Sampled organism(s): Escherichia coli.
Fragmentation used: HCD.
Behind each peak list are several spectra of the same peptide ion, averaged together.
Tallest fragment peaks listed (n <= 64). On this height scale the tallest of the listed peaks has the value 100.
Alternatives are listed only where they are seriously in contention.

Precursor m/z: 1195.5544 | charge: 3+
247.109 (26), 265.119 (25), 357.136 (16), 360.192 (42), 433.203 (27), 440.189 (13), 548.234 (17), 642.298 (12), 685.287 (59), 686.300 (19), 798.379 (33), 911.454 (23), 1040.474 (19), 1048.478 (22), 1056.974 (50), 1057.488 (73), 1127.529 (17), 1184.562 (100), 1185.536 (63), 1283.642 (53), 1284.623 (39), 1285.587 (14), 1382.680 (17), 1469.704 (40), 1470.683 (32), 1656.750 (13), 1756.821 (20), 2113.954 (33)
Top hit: YTILDNGSFTSC(cam)LPGSDTWSVVGSEIIHDREE
Match probability: 0.90
Theoretical neutral mass: 3583.6413 Da; Explained intensity: 81%; Taxon: Escherichia coli; Order taken from the database: Y1-T2, I3-L13, P14-D17, T18-W19, R30-E32
Fragment ions: 433.203 = y3 +REE, 548.234 = y4 +D, 685.287 = y5 +H, 798.379 = y6 +I, 911.454 = y7 +I, 1040.474 = y8 +E, 1127.529 = y9 +S, 1184.562 = y10 +G, 1283.642 = y11 +V, 642.298 = y11^2, 1382.680 = y12 +V, 1469.704 = y13 +S, 1756.821 = y15 +TW, 1056.974 = y19^2, 265.119 = b2 +YT, 1048.478 = y19-17^2, 247.109 = b2-18, 360.192 = b3-18, 357.136 = int(PGSD), 686.300 = y5 isotope, 1057.488 = y19^2 isotope, 1470.683 = y13 isotope